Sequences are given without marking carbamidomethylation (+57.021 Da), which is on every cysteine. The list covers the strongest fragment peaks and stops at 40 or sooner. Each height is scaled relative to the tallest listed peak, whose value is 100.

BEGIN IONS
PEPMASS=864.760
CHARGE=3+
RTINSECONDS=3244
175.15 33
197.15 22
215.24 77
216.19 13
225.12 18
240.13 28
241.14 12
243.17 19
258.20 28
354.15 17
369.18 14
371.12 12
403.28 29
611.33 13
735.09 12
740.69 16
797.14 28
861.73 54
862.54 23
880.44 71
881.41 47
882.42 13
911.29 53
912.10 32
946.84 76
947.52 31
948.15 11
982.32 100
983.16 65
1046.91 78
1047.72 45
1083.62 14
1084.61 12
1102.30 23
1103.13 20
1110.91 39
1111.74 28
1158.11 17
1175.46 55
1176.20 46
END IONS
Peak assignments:
175.15: y1
403.28: y3
740.69: y12++
861.73: y14++
911.29: y15++
946.84: y16++
982.32: y17++
1046.91: y18++
1110.91: y19++
1175.46: y20++
243.17: b2
1102.30: y19-H2O++
225.12: b2-H2O
354.15: b3-H2O
611.33: b5-H2O
215.24: a2
First choice: EIEQEAAVELSQLRDPQ(deam)HDLDR
Posterior probability: 40%
Other contenders: EIEQEAAVELSQ(deam)LRDPQHDLDR (prob. 40%)
Localization is not certain.
Precursor neutral mass: 2591.258 Da

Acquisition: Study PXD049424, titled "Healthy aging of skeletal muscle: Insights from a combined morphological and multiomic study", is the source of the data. Source species: Homo sapiens. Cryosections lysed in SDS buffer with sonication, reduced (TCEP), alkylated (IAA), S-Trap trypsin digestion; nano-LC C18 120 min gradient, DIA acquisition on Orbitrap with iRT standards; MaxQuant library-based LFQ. Conditions of this sample: material: skeletal muscle biopsy; clinical group: healthy (no neuromuscular disorder); extract: whole tissue protein lysate, tryptic digest. The protease used was trypsin. Fragmentation: HCD; instrument: Orbitrap Fusion Lumos. MS2 resolution: low (0.5 m/z tolerance).